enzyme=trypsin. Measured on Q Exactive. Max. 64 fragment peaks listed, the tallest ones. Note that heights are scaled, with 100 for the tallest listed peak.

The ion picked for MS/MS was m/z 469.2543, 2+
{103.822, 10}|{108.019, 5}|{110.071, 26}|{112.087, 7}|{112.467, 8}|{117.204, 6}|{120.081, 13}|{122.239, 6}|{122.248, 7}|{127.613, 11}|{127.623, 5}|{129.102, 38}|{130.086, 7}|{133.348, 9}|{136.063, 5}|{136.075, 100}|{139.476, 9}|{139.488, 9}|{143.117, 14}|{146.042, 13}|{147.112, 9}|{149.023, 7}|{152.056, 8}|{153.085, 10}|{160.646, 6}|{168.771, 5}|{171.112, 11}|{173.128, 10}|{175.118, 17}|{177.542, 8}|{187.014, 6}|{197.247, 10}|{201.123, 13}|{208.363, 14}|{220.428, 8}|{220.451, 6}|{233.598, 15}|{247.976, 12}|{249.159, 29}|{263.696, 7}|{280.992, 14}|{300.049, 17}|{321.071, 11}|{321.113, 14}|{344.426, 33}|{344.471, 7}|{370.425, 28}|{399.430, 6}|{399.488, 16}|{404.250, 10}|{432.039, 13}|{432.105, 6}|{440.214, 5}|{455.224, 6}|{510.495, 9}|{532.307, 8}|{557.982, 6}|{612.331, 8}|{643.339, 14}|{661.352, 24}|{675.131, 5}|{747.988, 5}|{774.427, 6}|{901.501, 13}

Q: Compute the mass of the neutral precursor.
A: 936.494 Da, i.e. (m/z − 1.00728) × 2.

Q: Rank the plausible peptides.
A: YIEQGLSK
How sure: near certain, 99%
Next best: none

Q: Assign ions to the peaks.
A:
129.102,y1-H2O
130.086,y1-NH3
136.075,immonium Y
147.112,y1
249.159,a2
404.250,y4
532.307,y5
643.339,y6-H2O
661.352,y6
774.427,y7

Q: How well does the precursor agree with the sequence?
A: Since the calculated m/z is 469.2531, the error works out to +2.6 ppm.

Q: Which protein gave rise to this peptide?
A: Glycine betaine/proline betaine transport system ATP-binding protein ProV (proV, P14175, Escherichia coli), residues 24 to 31.